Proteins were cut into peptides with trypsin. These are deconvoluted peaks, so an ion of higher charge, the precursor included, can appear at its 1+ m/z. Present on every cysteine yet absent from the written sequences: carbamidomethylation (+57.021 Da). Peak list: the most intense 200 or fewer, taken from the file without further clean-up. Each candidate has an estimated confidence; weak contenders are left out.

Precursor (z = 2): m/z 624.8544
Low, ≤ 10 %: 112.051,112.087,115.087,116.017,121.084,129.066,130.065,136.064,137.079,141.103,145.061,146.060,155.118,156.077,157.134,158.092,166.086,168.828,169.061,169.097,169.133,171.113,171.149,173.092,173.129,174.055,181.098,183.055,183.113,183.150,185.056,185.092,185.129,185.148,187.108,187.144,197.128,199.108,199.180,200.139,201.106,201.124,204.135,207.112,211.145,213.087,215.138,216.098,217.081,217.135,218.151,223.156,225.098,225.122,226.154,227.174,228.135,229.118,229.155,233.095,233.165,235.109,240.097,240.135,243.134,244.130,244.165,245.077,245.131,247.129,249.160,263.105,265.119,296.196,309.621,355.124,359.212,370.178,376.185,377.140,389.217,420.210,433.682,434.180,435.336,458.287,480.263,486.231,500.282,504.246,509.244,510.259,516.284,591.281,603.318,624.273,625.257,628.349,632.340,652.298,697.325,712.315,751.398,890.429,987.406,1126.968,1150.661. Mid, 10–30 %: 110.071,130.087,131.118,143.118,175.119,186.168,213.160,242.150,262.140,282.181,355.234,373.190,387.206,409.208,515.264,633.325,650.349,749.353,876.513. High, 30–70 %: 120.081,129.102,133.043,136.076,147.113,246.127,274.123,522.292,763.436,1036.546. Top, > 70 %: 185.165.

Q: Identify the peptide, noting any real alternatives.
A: VLCLIQLFDK (firm)

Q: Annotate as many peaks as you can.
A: 185.17 a(2) | 120.08 immonium F | 133.04 immonium C(cam) | 274.12 LC internal | 129.10 y(1)-H2O | 147.11 y(1) | 763.44 y(6) | 246.13 LC-CO internal | 522.29 y(4) | 1036.55 y(8) | 213.16 b(2) | 409.21 y(3) | 387.21 LCL internal | 130.09 y(1)-NH3 | 355.23 LIQ internal | 373.19 b(3) | 242.15 IQ internal | 876.51 y(7) | 262.14 y(2) | 633.33 y(5)-NH3 | 650.35 y(5) | 186.17 a(2) isotope | 515.26 CLIQ internal | 199.18 LI-CO internal | 632.34 y(5)-H2O | 504.25 QLFD internal | 227.17 LI internal | 247.13 LC-CO internal isotope | 389.22 QLF internal | 376.19 LFD internal | 244.13 y(2)-H2O | 121.08 immonium F isotope

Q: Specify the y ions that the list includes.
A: y1, y2, y3, y4, y5, y6, y7 and y8.